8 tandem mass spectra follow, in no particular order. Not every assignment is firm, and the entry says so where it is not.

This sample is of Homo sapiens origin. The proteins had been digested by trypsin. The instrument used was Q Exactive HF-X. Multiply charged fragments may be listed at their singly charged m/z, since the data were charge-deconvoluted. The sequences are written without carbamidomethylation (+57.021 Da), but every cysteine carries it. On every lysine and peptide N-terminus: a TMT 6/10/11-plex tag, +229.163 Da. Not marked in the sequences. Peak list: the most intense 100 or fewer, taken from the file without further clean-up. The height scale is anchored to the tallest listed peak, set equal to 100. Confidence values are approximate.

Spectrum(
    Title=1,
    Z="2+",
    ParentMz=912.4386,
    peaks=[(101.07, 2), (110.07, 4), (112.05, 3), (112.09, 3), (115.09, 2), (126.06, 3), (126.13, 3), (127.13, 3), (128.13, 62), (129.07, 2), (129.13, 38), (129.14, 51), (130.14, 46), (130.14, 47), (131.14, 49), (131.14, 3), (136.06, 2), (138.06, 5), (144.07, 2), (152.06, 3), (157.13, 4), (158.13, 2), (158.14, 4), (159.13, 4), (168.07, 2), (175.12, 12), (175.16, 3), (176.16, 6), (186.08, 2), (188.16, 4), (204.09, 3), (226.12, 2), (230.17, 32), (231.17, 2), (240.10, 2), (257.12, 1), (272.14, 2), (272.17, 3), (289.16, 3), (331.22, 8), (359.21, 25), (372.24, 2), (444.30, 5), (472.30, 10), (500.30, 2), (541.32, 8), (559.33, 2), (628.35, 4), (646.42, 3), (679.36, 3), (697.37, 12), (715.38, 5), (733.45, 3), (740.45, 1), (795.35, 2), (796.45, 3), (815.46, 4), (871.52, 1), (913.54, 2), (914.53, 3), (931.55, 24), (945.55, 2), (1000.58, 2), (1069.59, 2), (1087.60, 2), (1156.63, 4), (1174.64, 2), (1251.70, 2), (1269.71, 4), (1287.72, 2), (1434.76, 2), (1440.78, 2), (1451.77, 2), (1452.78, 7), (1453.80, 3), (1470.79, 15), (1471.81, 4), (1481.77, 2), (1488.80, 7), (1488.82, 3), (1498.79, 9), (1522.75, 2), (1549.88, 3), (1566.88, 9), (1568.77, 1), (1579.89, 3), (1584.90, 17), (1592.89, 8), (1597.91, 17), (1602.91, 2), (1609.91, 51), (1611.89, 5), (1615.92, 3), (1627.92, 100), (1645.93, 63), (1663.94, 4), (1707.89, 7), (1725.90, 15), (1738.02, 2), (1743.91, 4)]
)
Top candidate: EIS(+79.97)SS(+79.97)PTSKNR 60%; alternatively EISS(+79.97)S(+79.97)PTSKNR 40%
Protein's organism: Homo sapiens
Assigned peaks (top candidate): imm(R-NH3) at 112.09, reporter ion at 126.13, reporter ion at 127.13, reporter ion at 128.13, reporter ion at 129.13, reporter ion at 129.14, reporter ion at 130.14, reporter ion at 130.14, reporter ion at 131.14, reporter ion at 131.14, y1 at 175.12, whole tag at 230.17, whole tag isotope at 231.17, y2-NH3 at 272.14, y2 at 289.16, a1 at 331.22, b1 at 359.21, a2 at 444.30, b2 at 472.30, b3-H3PO4 at 541.32, b4-H3PO4 at 628.35, y3 at 646.42, y4 at 733.45, b5-H3PO4 at 795.35, y6-NH3 at 914.53, y6 at 931.55, y7-H3PO4 at 1000.58, y8-H3PO4 at 1087.60

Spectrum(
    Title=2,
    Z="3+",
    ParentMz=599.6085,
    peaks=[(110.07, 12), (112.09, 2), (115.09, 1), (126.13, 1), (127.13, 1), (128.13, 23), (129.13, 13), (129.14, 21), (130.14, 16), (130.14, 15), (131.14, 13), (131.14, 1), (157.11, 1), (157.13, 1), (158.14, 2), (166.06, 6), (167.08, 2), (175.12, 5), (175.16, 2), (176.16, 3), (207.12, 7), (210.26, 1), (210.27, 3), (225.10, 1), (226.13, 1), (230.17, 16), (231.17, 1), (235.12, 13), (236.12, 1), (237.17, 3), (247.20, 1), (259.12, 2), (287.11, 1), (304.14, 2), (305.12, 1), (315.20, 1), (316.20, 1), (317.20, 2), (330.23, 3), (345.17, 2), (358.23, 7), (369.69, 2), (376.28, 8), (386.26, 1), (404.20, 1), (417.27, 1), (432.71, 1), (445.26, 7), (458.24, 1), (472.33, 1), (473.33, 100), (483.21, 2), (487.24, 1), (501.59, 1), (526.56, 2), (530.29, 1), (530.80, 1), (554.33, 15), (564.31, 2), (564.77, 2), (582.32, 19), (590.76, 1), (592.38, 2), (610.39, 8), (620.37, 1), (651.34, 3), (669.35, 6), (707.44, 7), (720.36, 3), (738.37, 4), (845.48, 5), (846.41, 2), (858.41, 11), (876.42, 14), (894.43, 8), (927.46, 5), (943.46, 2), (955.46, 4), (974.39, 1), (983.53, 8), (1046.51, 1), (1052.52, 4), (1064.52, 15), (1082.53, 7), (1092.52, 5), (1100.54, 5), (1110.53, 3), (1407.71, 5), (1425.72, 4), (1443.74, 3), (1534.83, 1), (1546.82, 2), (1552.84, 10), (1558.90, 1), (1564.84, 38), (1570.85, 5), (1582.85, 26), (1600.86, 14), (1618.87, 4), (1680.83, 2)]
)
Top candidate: QSHSS(+79.97)SS(+79.97)PHPK 55%; alternatively QSHSSS(+79.97)S(+79.97)PHPK 25%; alternatively QSHSS(+79.97)S(+79.97)SPHPK 15%
Protein's organism: Homo sapiens
Assigned peaks (top candidate): imm(H) at 110.07, reporter ion at 126.13, reporter ion at 127.13, reporter ion at 128.13, reporter ion at 129.13, reporter ion at 129.14, reporter ion at 130.14, reporter ion at 130.14, reporter ion at 131.14, reporter ion at 131.14, internal PH-CO at 207.12, internal SH at 225.10, whole tag at 230.17, whole tag isotope at 231.17, internal PH at 235.12, internal PH isotope at 236.12, y2++ at 237.17, a1 at 330.23, b1 at 358.23, b5-H3PO4++ at 369.69, y1 at 376.28, a2 at 417.27, b2 at 445.26, y2 at 473.33, a3 at 554.33, b3-H2O at 564.31, b3 at 582.32, y3-H2O at 592.38, y3 at 610.39, b4-H2O at 651.34, b4 at 669.35, y4 at 707.44, b5-H3PO4 at 738.37, y6-H2O at 943.46

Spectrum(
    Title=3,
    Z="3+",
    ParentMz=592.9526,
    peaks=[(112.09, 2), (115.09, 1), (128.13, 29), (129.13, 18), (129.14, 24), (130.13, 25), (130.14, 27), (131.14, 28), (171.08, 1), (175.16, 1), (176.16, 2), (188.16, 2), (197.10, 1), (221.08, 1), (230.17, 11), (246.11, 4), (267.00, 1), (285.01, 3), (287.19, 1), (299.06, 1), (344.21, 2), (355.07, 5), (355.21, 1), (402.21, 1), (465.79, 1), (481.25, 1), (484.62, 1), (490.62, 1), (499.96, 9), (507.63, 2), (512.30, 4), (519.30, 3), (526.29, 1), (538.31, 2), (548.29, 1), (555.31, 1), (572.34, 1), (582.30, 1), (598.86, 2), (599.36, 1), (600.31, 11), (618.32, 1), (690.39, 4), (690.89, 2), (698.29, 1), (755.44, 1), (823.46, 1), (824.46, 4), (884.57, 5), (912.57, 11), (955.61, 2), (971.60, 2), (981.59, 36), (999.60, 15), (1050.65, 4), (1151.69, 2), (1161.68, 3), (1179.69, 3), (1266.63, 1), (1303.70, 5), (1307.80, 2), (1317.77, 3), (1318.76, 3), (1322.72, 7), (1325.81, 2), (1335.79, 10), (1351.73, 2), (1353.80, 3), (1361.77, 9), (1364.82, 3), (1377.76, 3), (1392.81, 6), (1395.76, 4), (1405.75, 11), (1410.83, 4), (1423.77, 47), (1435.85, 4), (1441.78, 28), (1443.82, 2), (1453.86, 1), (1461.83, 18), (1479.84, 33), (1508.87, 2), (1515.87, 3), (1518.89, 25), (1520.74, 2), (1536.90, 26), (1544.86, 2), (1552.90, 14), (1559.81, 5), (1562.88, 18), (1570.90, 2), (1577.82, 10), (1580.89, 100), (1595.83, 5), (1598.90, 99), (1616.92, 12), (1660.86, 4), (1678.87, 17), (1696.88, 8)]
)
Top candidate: GGGPGKS(+79.97)PTRGS(+79.97)T 80%; alternatively GGGPGKS(+79.97)PTRGST(+79.97) 5%
Protein's organism: Homo sapiens
Assigned peaks (top candidate): imm(R-NH3) at 112.09, reporter ion at 128.13, reporter ion at 129.13, reporter ion at 129.14, reporter ion at 130.13, reporter ion at 130.14, reporter ion at 131.14, whole tag at 230.17, y3-H3PO4 at 246.11, b1 at 287.19, b2 at 344.21, y4-H3PO4 at 402.21, b5 at 555.31, y6-H3PO4 at 600.31, y6 at 698.29, a6 at 884.57, b6 at 912.57, b7-H3PO4 at 981.59, b9-H3PO4 at 1179.69, b10-H3PO4 at 1335.79, b11-H3PO4 at 1392.81, b12-H3PO4 at 1559.81

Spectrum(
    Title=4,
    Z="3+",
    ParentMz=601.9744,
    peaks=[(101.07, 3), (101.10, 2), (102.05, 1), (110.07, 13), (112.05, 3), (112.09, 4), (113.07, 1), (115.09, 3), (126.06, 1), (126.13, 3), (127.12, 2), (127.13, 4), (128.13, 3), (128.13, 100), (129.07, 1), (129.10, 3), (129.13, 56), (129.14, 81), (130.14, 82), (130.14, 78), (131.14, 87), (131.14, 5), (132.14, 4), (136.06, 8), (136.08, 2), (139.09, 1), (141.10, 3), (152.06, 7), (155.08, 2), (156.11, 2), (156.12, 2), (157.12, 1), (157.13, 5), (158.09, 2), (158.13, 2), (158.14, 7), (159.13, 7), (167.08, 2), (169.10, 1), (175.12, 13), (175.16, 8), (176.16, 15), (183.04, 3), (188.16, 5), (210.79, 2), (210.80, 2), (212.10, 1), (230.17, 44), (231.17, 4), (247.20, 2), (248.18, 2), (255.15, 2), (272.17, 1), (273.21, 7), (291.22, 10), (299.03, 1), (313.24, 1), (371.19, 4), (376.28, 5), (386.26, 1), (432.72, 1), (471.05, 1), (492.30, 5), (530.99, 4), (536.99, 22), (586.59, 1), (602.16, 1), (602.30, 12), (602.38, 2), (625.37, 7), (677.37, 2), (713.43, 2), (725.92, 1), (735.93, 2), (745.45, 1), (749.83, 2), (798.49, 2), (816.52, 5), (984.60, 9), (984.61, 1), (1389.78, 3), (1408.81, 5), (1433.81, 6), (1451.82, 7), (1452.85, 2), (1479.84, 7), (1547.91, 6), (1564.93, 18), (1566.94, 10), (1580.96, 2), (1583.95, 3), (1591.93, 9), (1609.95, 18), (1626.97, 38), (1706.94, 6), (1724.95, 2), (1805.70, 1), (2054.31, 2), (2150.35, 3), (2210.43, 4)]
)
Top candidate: SRT(+79.97)S(+79.97)PAPWKR 65%; alternatively S(+79.97)RT(+79.97)SPAPWKR 15%; alternatively S(+79.97)RTS(+79.97)PAPWKR 10%
Protein's organism: Homo sapiens
Assigned peaks (top candidate): imm(R-NH3) at 112.09, reporter ion at 126.13, reporter ion at 127.12, reporter ion at 127.13, reporter ion at 128.13, reporter ion at 128.13, reporter ion at 129.13, reporter ion at 129.14, reporter ion at 130.14, reporter ion at 130.14, reporter ion at 131.14, reporter ion at 131.14, reporter ion isotope at 132.14, y1-NH3 at 158.09, y1 at 175.12, whole tag at 230.17, whole tag isotope at 231.17, y6++ at 492.30, y4-NH3 at 798.49

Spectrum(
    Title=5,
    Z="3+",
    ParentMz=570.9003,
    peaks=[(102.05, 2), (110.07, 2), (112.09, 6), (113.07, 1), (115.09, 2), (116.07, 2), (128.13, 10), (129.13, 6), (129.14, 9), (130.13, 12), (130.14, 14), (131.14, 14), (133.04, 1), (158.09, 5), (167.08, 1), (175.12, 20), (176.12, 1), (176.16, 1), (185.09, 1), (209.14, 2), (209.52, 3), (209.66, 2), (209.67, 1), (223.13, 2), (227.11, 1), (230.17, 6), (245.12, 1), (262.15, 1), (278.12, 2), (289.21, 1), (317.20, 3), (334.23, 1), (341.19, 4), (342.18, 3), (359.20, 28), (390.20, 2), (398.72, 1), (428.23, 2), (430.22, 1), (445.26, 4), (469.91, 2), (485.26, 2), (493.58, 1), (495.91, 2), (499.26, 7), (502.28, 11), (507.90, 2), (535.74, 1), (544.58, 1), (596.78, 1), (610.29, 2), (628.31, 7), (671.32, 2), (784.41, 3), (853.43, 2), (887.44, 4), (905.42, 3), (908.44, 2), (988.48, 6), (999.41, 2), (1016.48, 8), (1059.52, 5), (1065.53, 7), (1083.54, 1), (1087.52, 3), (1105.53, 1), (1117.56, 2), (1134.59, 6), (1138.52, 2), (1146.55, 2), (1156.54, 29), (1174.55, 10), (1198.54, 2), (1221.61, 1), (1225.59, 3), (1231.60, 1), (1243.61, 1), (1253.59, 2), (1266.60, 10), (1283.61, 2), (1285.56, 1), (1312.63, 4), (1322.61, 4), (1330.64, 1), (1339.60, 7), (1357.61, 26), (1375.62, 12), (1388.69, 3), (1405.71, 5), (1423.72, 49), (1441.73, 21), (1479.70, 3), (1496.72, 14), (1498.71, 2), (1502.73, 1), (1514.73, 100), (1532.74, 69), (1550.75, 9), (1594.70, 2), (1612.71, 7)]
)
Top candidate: SQGCS(+79.97)REAS(+79.97)PSR 99%
PTMs: phosphorylation on S5 and phosphorylation on S9 | Formula: C57[13C]4H106N21[15N]O29P2S | Precursor mass error: -0.3 ppm | Protein's organism: Homo sapiens
Assigned peaks: imm(E) at 102.05, imm(R-NH3) at 112.09, reporter ion at 128.13, reporter ion at 129.13, reporter ion at 129.14, reporter ion at 130.13, reporter ion at 130.14, reporter ion at 131.14, imm(C(cam)) at 133.04, y1-NH3 at 158.09, y1 at 175.12, y1 isotope at 176.12, whole tag at 230.17, y2-NH3 at 245.12, y2 at 262.15, a1 at 289.21, b1 at 317.20, y3-H2O at 341.19, y3-NH3 at 342.18, y3 at 359.20, y4-H3PO4 at 428.23, b2 at 445.26, b3-NH3 at 485.26, y5-H3PO4 at 499.26, b3 at 502.28, y6-H3PO4 at 628.31, y7-H3PO4 at 784.41, b6-H3PO4 at 887.44, b7-H3PO4 at 1016.48, b8-H3PO4 at 1087.52

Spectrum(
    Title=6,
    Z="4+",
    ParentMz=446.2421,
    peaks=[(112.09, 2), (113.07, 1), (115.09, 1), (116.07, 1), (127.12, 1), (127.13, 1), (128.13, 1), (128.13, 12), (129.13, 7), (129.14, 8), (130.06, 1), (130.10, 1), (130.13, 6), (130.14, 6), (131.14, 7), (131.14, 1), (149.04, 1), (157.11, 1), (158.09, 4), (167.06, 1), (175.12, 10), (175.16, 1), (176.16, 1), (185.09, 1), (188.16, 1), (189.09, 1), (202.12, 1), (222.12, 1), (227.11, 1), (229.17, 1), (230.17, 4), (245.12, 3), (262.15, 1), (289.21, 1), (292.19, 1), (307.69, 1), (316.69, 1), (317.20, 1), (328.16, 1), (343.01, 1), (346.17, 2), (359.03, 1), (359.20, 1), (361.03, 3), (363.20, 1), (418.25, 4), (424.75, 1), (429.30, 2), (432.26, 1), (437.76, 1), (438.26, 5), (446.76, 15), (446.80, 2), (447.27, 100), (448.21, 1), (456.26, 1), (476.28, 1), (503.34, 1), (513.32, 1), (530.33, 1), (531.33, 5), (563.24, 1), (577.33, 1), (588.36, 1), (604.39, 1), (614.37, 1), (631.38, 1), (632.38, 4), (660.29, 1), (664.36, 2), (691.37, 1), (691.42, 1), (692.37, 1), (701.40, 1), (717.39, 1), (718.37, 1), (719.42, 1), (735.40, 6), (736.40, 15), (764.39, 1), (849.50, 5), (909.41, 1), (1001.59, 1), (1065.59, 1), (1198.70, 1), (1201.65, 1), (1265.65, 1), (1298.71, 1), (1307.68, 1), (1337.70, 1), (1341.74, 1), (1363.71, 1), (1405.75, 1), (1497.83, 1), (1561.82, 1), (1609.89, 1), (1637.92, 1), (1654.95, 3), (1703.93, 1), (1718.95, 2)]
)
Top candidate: STITRVNS(+79.97)PGTLAR 85%; alternatively STITRVNSPGT(+79.97)LAR 10%
PTMs: phosphorylation on S8 | Formula: C69[13C]4H130N22[15N]O26P | Precursor mass error: -0.4 ppm | Protein's organism: Homo sapiens
Assigned peaks (top candidate): imm(R-NH3) at 112.09, reporter ion at 127.12, reporter ion at 127.13, reporter ion at 128.13, reporter ion at 128.13, reporter ion at 129.13, reporter ion at 129.14, reporter ion at 130.13, reporter ion at 130.14, reporter ion at 131.14, reporter ion at 131.14, y1-H2O at 157.11, y1-NH3 at 158.09, y1 at 175.12, whole tag at 230.17, a1 at 289.21, b1 at 317.20, b2 at 418.25, a3 at 503.34, b3-H2O at 513.32, b3 at 531.33, y11-H3PO4++ at 577.33, a4 at 604.39, b4 at 632.38, b7 at 1001.59, b9 at 1265.65

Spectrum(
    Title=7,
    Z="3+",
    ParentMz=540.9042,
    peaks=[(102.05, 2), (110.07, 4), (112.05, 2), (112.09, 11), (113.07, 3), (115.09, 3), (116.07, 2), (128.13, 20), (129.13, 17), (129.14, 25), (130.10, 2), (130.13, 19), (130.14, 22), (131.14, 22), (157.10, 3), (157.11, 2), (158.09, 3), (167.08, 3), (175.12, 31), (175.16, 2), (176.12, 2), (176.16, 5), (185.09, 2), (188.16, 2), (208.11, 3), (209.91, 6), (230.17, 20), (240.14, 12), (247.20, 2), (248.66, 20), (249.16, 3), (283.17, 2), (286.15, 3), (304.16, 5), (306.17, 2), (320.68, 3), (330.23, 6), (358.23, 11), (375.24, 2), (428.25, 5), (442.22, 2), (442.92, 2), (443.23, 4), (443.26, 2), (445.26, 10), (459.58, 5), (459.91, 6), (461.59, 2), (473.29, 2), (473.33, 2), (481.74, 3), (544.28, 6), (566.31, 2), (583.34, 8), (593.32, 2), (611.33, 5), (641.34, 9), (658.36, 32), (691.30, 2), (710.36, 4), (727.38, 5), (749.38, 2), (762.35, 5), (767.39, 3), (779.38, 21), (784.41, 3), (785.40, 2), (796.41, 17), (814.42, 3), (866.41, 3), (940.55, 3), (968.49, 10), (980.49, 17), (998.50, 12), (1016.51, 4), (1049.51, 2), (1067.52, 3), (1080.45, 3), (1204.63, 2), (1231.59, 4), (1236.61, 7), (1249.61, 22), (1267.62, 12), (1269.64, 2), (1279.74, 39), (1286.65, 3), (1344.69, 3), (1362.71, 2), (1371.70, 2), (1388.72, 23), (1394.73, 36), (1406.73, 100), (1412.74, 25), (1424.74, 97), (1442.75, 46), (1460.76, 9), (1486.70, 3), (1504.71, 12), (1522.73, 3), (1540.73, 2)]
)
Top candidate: QS(+79.97)PSSS(+79.97)PTRER 85%; alternatively QS(+79.97)PSS(+79.97)SPTRER 10%
PTMs: phosphorylation on S2 and phosphorylation on S6 | Formula: C56[13C]4H104N19[15N]O28P2 | Precursor mass error: -0.1 ppm | Protein's organism: Homo sapiens
Assigned peaks (top candidate): imm(E) at 102.05, imm(R-NH3) at 112.09, reporter ion at 128.13, reporter ion at 129.13, reporter ion at 129.14, reporter ion at 130.13, reporter ion at 130.14, reporter ion at 131.14, y1-H2O at 157.11, y1-NH3 at 158.09, y1 at 175.12, y1 isotope at 176.12, whole tag at 230.17, y2-H2O at 286.15, y2 at 304.16, y5-H2O++ at 320.68, a1 at 330.23, b1 at 358.23, y3-NH3 at 443.23, y4-NH3 at 544.28, b4-H3PO4 at 611.33, y5-NH3 at 641.34, y5 at 658.36, b4-H2O at 691.30, y6-H3PO4 at 727.38, y7-H3PO4 at 814.42, y9-H3PO4 at 998.50

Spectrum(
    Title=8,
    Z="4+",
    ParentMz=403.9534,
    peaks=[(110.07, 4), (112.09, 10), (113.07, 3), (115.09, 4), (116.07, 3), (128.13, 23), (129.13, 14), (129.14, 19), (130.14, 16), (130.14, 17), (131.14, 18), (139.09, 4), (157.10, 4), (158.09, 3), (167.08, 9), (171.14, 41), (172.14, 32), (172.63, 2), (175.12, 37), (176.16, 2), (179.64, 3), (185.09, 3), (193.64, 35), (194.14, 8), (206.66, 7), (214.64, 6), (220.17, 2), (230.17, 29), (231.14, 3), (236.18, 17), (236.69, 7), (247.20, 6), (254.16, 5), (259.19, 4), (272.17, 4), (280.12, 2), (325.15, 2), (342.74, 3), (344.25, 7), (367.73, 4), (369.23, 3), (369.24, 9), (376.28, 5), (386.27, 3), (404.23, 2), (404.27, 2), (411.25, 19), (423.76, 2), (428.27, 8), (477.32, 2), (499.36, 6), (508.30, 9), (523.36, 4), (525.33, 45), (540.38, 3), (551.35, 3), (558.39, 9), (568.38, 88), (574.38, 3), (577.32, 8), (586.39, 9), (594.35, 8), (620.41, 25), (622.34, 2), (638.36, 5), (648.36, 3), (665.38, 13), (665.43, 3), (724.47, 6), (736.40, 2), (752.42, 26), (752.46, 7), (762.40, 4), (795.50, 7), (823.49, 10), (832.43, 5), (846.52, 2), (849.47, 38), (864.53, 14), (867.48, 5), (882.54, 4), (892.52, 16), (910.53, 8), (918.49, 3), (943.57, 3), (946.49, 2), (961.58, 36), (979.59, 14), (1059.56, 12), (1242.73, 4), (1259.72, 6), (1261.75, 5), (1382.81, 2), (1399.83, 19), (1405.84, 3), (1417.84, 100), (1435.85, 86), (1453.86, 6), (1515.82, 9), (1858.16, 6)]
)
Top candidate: RLS(+79.97)PSAS(+79.97)PPRR 98%
PTMs: phosphorylation on S3 and phosphorylation on S7 | Formula: C59[13C]4H112N21[15N]O23P2 | Precursor mass error: -0.3 ppm | Protein's organism: Homo sapiens
Assigned peaks: imm(R-NH3) at 112.09, reporter ion at 128.13, reporter ion at 129.13, reporter ion at 129.14, reporter ion at 130.14, reporter ion at 130.14, reporter ion at 131.14, y1-NH3 at 158.09, y1 at 175.12, b1++ at 193.64, b1++ isotope at 194.14, y3++ at 214.64, whole tag at 230.17, b1 at 386.27, y3-NH3 at 411.25, y3 at 428.27, b2 at 499.36, y4-NH3 at 508.30, y4 at 525.33, b3-H3PO4 at 568.38, y5-H3PO4 at 594.35, a3 at 638.36, y6-H3PO4 at 665.38, b4-H3PO4 at 665.43, y7-H3PO4 at 752.42, b5-H3PO4 at 752.46, b6-H3PO4 at 823.49, b5-H2O at 832.43, y8-H3PO4 at 849.47